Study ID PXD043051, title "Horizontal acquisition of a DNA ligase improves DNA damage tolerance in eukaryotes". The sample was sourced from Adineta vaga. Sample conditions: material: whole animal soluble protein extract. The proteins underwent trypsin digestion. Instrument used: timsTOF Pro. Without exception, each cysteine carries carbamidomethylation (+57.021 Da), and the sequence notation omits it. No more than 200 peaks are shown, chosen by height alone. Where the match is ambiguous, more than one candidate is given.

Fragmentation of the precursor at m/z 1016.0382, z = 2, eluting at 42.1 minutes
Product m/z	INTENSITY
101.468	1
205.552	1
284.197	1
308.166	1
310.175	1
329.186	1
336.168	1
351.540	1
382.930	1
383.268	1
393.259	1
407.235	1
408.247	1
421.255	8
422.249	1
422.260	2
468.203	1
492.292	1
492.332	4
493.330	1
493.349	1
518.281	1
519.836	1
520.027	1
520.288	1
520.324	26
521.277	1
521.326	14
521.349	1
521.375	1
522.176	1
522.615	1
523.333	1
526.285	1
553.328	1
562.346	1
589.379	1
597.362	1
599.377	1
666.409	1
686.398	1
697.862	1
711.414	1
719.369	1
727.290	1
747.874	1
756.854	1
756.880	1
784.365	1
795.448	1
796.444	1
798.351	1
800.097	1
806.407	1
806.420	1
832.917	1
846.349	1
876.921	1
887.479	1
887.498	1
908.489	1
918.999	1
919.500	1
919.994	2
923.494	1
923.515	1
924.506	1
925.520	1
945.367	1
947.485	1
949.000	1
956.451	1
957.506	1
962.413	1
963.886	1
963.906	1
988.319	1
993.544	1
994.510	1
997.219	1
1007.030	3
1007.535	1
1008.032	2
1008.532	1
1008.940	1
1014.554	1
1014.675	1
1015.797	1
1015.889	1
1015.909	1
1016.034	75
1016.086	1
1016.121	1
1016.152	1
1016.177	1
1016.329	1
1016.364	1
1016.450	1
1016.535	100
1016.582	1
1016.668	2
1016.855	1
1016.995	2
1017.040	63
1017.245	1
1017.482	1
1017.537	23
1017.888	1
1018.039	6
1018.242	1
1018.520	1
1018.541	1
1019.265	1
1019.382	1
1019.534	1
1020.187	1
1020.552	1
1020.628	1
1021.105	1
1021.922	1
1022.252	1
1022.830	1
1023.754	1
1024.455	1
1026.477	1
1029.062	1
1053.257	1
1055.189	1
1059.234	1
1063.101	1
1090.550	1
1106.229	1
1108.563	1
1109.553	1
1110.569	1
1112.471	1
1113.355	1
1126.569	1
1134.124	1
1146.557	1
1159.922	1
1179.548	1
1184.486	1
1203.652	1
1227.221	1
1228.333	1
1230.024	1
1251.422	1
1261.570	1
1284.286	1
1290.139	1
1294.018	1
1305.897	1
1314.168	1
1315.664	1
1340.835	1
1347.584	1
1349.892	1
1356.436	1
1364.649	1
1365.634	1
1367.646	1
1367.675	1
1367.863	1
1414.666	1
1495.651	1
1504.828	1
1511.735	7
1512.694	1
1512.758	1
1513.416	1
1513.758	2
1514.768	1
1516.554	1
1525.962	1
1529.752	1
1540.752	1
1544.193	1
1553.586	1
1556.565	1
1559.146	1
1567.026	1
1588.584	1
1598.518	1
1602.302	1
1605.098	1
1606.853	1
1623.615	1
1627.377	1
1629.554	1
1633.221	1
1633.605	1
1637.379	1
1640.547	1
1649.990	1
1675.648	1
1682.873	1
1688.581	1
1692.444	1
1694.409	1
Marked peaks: y4 553.328 | y5 +L 666.409 | y6 +E 795.448 | y7 +Q 923.515 | y12 1414.666 | y13 +P 1511.735 | y16^2 +LLV 918.999 | b3 +HGL 308.166 | b4 +L 421.255 | b5 +V 520.324 | b10 993.544 | b11 +D 1108.563 | y13-NH3^2 747.874 | b6-H2O 599.377 | b7-H2O 686.398 | b11-H2O 1090.550 | a4 393.259 | a5 492.332 | p-H2O^2 1007.030 | p^2 1016.034 | internal GLL 284.197 | internal GLLV 383.268 | internal LQHI 492.292 | b4+i 422.260 | b5+i 521.326 | y16^2+i 919.500 | p-H2O^2+i 1007.535 | p-H2O^2+2i 1008.032 | p-H2O^2+3i 1008.532
Best match: HGLLVPSSTTDQELQHIR (prob. 99%)
Mods: none
Mass error: +3.6 ppm
Intensity explained: 37%
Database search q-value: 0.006
Neutral mass: 2030.062 Da
Residues the ladder does not order: H1-G2, S7-T10, Q15-R18